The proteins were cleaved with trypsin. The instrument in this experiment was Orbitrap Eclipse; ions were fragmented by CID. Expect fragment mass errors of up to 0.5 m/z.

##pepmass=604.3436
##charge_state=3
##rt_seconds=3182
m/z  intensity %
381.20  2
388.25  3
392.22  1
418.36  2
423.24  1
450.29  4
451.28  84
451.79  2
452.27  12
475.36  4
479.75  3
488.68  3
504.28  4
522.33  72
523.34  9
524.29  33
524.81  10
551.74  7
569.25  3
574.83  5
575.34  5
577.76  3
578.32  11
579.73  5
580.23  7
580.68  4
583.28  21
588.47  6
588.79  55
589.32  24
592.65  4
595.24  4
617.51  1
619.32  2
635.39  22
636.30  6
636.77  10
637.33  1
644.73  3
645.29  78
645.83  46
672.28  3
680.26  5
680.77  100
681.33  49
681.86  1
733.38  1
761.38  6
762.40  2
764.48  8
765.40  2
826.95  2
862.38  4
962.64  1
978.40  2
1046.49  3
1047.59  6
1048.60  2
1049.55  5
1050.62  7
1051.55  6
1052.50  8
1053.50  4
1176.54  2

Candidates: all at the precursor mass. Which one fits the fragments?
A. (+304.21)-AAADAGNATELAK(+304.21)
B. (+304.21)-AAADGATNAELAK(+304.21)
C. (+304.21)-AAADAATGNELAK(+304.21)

The answer is B, (+304.21)-AAADGATNAELAK(+304.21).

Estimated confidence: very strong, 99%
Assignments:
* 451.28 = y1
* 475.36 = y6²⁺
* 479.75 = b8-H2O²⁺
* 488.68 = b8²⁺
* 504.28 = y2-H2O
* 522.33 = y2
* 523.34 = y2 M+1
* 524.29 = b9²⁺
* 579.73 = b10-H2O²⁺
* 588.79 = b10²⁺
* 635.39 = y3
* 636.77 = b11-H2O²⁺ or b11-NH3²⁺
* 645.29 = b11²⁺
* 680.77 = b12²⁺
* 761.38 = b6
* 762.40 = b6 M+1
* 764.48 = y4
* 765.40 = y4 M+1
* 862.38 = b7
* 1047.59 = b9
* 1048.60 = b9 M+1
* 1050.62 = y7
* 1051.55 = y7 M+1
* 1176.54 = b10